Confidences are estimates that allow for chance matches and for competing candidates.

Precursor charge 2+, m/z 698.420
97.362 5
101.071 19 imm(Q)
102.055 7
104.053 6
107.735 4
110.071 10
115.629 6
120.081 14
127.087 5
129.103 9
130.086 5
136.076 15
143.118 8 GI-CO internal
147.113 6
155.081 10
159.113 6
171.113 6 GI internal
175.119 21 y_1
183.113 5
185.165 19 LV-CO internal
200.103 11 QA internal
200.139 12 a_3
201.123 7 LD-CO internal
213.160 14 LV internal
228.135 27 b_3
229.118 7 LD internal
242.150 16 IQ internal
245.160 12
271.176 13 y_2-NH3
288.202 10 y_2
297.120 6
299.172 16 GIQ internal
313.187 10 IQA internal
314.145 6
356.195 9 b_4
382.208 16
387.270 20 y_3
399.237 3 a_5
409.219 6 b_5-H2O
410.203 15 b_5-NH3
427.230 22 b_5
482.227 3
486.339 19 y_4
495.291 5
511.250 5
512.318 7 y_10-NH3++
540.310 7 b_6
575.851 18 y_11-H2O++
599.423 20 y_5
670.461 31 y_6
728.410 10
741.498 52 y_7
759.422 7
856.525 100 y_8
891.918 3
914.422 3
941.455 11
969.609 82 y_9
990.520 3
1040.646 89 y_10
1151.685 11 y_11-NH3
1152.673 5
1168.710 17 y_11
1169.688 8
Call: GGIQALDAALVVLR [very high]
PTMs: none; Molecular formula: C62H110N18O18; Matched intensity: 78%; Bonds covered: 11 of 13; Protein match: Regulatory protein, IclR (Pden_0169, A1AYE1); Species: Paracoccus denitrificans

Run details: This sample is of Paracoccus denitrificans SD1 origin. Experimental condition: material: cells. The peptides come from proteins digested with trypsin. Peptides were fragmented with HCD and the spectra were recorded on Orbitrap Exploris 480.